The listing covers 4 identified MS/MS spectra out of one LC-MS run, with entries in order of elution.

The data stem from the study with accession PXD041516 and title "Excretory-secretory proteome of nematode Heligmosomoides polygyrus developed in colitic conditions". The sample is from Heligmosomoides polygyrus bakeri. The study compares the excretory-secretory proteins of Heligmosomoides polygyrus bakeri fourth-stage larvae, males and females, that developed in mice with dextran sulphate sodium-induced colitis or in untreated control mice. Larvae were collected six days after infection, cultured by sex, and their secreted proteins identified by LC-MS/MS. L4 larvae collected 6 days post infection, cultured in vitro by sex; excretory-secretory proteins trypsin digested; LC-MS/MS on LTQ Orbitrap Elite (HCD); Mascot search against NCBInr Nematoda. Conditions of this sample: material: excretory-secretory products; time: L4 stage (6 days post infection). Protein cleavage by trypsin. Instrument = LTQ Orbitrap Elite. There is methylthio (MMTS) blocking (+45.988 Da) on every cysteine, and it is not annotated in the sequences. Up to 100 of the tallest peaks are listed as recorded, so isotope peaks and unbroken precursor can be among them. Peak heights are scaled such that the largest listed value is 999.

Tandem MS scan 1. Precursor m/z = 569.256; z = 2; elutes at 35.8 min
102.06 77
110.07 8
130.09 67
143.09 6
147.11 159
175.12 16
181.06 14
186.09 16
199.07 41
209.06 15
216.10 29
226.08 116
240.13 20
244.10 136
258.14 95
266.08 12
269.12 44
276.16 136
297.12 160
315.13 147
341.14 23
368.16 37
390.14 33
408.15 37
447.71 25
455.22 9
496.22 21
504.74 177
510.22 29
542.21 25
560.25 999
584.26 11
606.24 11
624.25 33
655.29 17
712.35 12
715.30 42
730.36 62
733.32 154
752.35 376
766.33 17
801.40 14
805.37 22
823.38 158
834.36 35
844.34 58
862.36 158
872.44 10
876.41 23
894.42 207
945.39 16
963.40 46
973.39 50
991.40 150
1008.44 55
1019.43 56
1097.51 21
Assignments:
147.11  y(1) +K
276.16  y(2) +E
542.21  y(4) +D[+21.9819]E
655.29  y(5) +L
752.35  y(6) +P
823.38  y(7) +A
894.42  y(8) +A
447.71  y(8) 2+
504.74  y(9) 2+ +N
244.10  b(2) +EN
315.13  b(3) +A
733.32  b(7)
862.36  b(8) +E
991.40  b(9) +E
130.09  y(1)-NH3
258.14  y(2)-H2O
805.37  y(7)-H2O
876.41  y(8)-H2O
496.22  y(9)-NH3 2+
226.08  b(2)-H2O
297.12  b(3)-H2O
368.16  b(4)-H2O
715.30  b(7)-H2O
844.34  b(8)-H2O
973.39  b(9)-H2O
102.06  a(1)
216.10  a(2)
834.36  a(8)
963.40  a(9)
560.25  p-H2O 2+
186.09  int. NA
606.24  int. PLD[+21.9819]EE
Suggested sequence: ENAAPLDEEK, carrying a sodium ion in place of a proton (+21.982 Da) at an undetermined site [highly likely, 90%]
From protein: Carboxylic ester hydrolase (ACE-1, F6LW93) | Residues: 379-388 | Measured neutral mass: 1136.497 Da

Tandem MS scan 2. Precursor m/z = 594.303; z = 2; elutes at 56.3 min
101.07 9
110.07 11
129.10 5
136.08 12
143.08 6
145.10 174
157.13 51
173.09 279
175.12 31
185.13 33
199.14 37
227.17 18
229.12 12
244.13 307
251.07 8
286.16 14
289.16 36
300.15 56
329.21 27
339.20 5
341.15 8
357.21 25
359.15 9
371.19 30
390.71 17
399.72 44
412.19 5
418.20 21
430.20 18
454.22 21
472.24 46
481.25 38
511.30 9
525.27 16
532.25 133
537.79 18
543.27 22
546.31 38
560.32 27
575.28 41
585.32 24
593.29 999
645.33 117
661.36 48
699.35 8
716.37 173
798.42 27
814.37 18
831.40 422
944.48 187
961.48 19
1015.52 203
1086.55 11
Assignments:
175.12  y(1) +R
289.16  y(2) +N
418.20  y(3) +Q[+0.9840]
532.25  y(4) +N
645.33  y(5) +I
716.37  y(6) +A
831.40  y(7) +D
944.48  y(8) +L
1015.52  y(9) +A
1086.55  y(10) +A
173.09  b(2) +TA
244.13  b(3) +A
357.21  b(4) +L
472.24  b(5) +D
543.27  b(6) +A
699.35  y(6)-NH3
814.37  y(7)-NH3
339.20  b(4)-H2O
454.22  b(5)-H2O
525.27  b(6)-H2O
145.10  a(2)
143.08  int. AA
157.13  int. AL-CO
185.13  int. AL
229.12  int. LD
300.15  int. ALD
371.19  int. AALD
Suggested sequence: TAALDAINQ[+0.9840]NR [highly likely, 90%] / TAALDAINQN[+0.9840]R [less likely, 5%]
The doubt is over which residue is modified.
Modifications: deamidation on Q9 | Formula: C48H82N16O19 | From protein: Venom allergen/ancylostoma secreted protein-like 1 isoform 4 (G4XWW6) | Residues: 33-43 | Measured neutral mass: 1186.591 Da

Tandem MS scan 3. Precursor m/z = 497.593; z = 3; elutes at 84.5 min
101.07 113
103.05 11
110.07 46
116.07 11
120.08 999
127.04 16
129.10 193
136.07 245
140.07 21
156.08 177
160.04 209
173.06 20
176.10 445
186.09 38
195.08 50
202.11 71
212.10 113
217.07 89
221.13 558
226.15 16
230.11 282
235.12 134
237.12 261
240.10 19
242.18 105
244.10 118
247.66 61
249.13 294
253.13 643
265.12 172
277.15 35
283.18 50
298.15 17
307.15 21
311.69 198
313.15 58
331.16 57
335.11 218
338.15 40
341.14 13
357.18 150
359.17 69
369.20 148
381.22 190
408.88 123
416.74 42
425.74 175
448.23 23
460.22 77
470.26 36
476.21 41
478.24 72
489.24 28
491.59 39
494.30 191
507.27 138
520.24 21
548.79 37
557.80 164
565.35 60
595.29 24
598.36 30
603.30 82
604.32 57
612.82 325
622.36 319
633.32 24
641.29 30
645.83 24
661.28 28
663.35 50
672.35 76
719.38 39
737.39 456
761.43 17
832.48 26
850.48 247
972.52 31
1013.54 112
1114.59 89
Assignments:
156.08  y(1) +H
253.13  y(2) +P
381.22  y(3) +K
247.66  y(4) 2+ +L
565.35  y(5) +A
283.18  y(5) 2+
622.36  y(6) +G
311.69  y(6) 2+
737.39  y(7) +D
369.20  y(7) 2+
850.48  y(8) +L
425.74  y(8) 2+
1013.54  y(9) +Y
507.27  y(9) 2+
1114.59  y(10) +T
557.80  y(10) 2+
672.35  y(12) 2+ +TQ
641.29  b(5)
235.12  y(2)-H2O
719.38  y(7)-H2O
548.79  y(10)-H2O 2+
612.82  y(11)-H2O 2+
663.35  y(12)-H2O 2+
359.17  b(3)-H2O
460.22  b(4)-H2O
221.13  a(2)
491.59  p-H2O 3+
173.06  int. DG
212.10  int. TQ-H2O
226.15  int. KP
230.11  int. TQ
237.12  int. TY-CO
265.12  int. TY
277.15  int. YL
331.16  int. TQT
357.18  int. LDGA
101.07  imm Q
110.07  imm H
120.08  imm F
136.07  imm Y
Suggested sequence: FTQTYLDGALKPH [almost certain, 99%]
Modifications: none | Formula: C69H103N17O20 | From protein: protein disulfide-isomerase (HPBE_LOCUS6202, A0A183FHF8) | Residues: 378-390 | Measured neutral mass: 1489.757 Da

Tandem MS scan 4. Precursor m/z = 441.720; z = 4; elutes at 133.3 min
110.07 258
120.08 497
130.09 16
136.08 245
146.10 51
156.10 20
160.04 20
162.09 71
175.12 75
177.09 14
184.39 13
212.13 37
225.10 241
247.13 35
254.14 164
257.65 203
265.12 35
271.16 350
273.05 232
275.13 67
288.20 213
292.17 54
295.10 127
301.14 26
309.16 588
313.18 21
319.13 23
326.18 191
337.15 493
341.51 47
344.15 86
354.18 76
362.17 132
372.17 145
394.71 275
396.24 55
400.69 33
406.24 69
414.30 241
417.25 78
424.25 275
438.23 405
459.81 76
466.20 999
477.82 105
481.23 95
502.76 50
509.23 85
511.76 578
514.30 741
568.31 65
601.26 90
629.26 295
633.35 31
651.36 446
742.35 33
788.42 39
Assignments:
175.12  y(1) +R
288.20  y(2) +L
417.25  y(3) +E
514.30  y(4) +P
257.65  y(4) 2+
651.36  y(5) +H
326.18  y(5) 2+
788.42  y(6) +H
394.71  y(6) 2+
438.23  y(7) 2+ +S
511.76  y(8) 2+ +F
341.51  y(8) 3+
568.31  y(9) 2+ +L
337.15  b(2) +[+26.0157]-FY
466.20  b(3) +E
629.26  b(4) +Y
742.35  b(5) +L
633.35  y(5)-H2O
502.76  y(8)-H2O 2+
146.10  a(1)
309.16  a(2)
601.26  a(4)
225.10  int. SH
247.13  int. HH-CO
275.13  int. HH
372.17  int. FSH
509.23  int. FSHH
110.07  imm H
120.08  imm F
136.08  imm Y
Suggested sequence: [+26.0157]-FYEYLFSHHPELR [highly likely, 90%]
Modifications: an acetaldehyde adduct on the N-terminus | Measured neutral mass: 1762.851 Da